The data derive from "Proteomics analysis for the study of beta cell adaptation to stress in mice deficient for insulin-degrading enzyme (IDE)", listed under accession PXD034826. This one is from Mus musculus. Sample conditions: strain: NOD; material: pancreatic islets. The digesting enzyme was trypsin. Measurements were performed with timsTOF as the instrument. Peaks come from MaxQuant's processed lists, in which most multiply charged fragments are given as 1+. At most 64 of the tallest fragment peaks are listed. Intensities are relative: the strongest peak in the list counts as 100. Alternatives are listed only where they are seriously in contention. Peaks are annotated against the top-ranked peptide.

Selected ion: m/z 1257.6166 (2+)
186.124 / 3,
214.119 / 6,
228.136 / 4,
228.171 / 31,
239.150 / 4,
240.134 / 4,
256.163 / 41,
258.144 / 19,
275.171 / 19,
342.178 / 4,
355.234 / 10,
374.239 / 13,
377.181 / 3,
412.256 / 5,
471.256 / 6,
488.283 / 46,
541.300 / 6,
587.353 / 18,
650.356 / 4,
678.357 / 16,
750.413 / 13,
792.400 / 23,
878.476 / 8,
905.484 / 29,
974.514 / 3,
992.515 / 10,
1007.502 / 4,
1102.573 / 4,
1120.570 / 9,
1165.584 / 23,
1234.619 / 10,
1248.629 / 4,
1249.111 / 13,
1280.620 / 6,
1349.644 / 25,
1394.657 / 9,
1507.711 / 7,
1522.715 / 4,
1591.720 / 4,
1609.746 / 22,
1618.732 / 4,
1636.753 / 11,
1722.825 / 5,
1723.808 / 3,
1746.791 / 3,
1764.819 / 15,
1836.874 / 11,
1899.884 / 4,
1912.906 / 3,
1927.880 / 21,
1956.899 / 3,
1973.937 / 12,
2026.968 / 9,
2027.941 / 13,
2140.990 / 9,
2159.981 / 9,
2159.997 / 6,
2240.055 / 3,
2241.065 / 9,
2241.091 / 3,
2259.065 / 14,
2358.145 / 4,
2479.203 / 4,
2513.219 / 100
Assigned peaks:
488.283,y4
256.163,b2
228.171,a2
905.484,b8
1349.644,b12
1165.584,y10
792.400,b7
1609.746,y14
1927.880,b17
275.171,y2
258.144,y2-NH3
587.353,y5
678.357,b6
1764.819,b16
2259.065,y20
750.413,y6
1249.111,p-NH3²⁺
374.239,y3
1973.937,y17
1836.874,y16
1636.753,b15
355.234,b3
1234.619,b11
992.515,b9
1120.570,b10
1394.657,y12
2241.065,y20-H2O
2140.990,b19
2026.968,b18
878.476,y7
1507.711,b14
214.119,int(VN)
2159.997,y19
541.300,b5
471.256,y4-NH3
1280.620,y11
412.256,b4
1722.825,y15
1618.732,b15-H2O
228.136,int(NL)
1899.884,a17
1591.720,y14-H2O
2358.145,y21
1522.715,y13
342.178,int(NVQ)
1102.573,b10-H2O
1746.791,b16-H2O
2240.055,b20
186.124,int(VN-CO)
974.514,b9-H2O
1956.899,y17-NH3
377.181,int(YVN)
Top hit: (cam)-VVVGEHNLSQNDGTEQYVNVQK, probability 80%
Measured neutral mass: 2513.219 Da